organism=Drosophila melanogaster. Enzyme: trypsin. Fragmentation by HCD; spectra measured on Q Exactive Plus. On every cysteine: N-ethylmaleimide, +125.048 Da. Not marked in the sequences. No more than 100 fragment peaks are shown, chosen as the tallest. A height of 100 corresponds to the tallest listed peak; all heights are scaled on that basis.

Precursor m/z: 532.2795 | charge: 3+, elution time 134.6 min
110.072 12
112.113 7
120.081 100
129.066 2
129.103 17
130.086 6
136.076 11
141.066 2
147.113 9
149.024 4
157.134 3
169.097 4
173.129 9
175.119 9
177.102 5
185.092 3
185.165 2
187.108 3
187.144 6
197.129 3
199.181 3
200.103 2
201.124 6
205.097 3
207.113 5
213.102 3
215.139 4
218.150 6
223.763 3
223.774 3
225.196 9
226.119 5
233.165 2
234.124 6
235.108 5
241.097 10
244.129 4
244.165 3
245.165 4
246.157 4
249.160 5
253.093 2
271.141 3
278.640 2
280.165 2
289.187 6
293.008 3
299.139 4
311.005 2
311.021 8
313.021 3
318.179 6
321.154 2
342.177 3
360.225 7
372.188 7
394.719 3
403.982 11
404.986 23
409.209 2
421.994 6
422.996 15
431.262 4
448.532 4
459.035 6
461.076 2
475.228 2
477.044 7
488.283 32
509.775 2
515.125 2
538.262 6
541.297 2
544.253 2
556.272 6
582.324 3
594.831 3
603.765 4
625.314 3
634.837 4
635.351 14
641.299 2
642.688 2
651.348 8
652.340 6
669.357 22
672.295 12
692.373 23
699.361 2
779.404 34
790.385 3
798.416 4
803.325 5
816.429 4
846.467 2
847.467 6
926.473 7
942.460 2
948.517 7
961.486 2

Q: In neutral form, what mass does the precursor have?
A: 1593.817 Da, found by subtracting 1.00728 from the m/z and multiplying the difference by 3.

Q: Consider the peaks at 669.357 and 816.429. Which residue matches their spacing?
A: The gap comes to 147.072. The residue that fits is phenylalanine (F), residue mass 147.068.

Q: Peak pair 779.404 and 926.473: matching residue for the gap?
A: The difference is 147.069, which corresponds to phenylalanine (F), residue mass 147.068.

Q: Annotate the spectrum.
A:
  120.081 immonium F
  129.066 internal GA
  129.103 y1-H2O
  130.086 y1-NH3
  147.113 y1
  177.102 internal GF-CO
  185.092 internal PS
  200.103 internal GAA
  201.124 y2-NH3
  205.097 internal GF
  207.113 internal FS-CO
  218.150 y2
  226.119 b2-H2O
  235.108 internal FS
  244.129 b2
  271.141 internal GAAA
  278.640 b5 2+
  289.187 y3
  318.179 y7 2+
  360.225 y4
  372.188 b3
  431.262 y5
  488.283 y6
  538.262 b5-H2O
  556.272 b5
  635.351 y7
  651.348 b6-H2O
  669.357 b6
  692.373 y8
  779.404 y9
  798.416 b7-H2O
  816.429 b7
  926.473 y10
  942.460 b9-H2O

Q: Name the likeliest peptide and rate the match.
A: {"DKQPSLFSGFGAAAAK": 0.99}

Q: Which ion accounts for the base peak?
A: m/z 120.081 is identified as immonium F, representing the immonium ion of phenylalanine.

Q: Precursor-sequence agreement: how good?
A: Compared with the calculated m/z (532.2790), the error amounts to +1.0 ppm.

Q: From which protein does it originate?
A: Nuclear pore complex protein Nup214 (Nup214, Q9W1X4), residues 463 to 478.

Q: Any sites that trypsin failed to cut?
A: 1 altogether: after K2.